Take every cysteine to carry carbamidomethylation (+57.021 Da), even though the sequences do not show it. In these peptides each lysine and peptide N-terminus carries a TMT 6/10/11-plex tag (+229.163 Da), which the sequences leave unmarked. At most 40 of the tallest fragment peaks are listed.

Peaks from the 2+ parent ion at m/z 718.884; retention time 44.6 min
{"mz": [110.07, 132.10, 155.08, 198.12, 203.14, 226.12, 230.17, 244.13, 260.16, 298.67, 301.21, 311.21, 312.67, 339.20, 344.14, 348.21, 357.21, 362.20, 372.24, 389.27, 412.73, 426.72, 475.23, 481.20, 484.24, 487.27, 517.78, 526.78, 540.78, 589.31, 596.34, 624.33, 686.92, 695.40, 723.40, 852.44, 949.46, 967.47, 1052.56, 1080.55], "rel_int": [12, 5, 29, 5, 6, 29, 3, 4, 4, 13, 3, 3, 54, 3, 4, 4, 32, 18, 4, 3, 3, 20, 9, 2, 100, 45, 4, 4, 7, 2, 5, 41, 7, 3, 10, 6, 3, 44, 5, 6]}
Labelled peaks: 132.10 y1 +L, 203.14 y2 +A, 260.16 y3 +G, 357.21 y4 +P, 301.21 b1 +A, 372.24 b2 +A, 487.27 b3 +D, 624.33 b4 +H, 723.40 b5 +V, 852.44 b6 +E, 426.72 b6²⁺, 967.47 b7 +D, 484.24 b7²⁺, 1080.55 b8 +L, 540.78 b8²⁺, 589.31 b9²⁺ +P, 339.20 y4-H2O, 949.46 b7-H2O, 475.23 b7-H2O²⁺, 596.34 a4, 695.40 a5, 1052.56 a8, 155.08 internal PG, 226.12 internal PGA, 344.14 internal VED, 481.20 internal DHVE, 110.07 immonium H, 230.17 intact tag
Potential peptides:
1. AADHVEDLPGAL [firm, 99%]
Elemental formula: C60[13C]4H102N15[15N]O21 | Calculated mass: 1435.7510 Da | Cleavages seen: 11 of 11 | Neutral mass: 1435.753 Da | Peptide ends: one end was not made by the enzyme | Order taken from the database: none

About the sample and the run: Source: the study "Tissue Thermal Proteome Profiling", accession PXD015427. This one is from Rattus norvegicus. Proteins were proteolysed with trypsin. Acquisition details: instrument Q Exactive, fragmentation HCD.